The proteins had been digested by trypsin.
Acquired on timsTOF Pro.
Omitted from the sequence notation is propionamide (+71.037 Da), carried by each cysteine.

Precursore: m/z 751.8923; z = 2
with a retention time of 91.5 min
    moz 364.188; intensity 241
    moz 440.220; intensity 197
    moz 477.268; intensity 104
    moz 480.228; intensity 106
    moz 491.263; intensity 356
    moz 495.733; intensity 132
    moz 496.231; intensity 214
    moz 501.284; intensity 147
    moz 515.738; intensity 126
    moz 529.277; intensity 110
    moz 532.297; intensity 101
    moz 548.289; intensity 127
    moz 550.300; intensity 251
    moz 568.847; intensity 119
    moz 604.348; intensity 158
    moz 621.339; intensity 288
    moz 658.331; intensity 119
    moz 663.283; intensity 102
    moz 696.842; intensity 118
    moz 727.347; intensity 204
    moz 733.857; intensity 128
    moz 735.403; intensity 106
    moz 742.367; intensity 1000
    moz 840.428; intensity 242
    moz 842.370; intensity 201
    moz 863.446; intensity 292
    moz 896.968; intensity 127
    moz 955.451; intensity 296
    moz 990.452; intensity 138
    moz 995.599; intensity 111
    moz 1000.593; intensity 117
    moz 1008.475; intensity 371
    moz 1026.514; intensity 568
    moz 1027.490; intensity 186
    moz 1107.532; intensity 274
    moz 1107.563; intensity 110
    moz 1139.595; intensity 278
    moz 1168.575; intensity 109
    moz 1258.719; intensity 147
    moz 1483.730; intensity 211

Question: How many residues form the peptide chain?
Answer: Peptide length = 12 residues.

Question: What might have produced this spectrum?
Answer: SYLLYQMLCGIK
How sure: 99%

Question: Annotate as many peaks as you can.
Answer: b3 at 364.188; b4 at 477.268; y4 at 491.263; y5 at 604.348; y7 at 863.446; y8 at 1026.514; y9 at 1139.595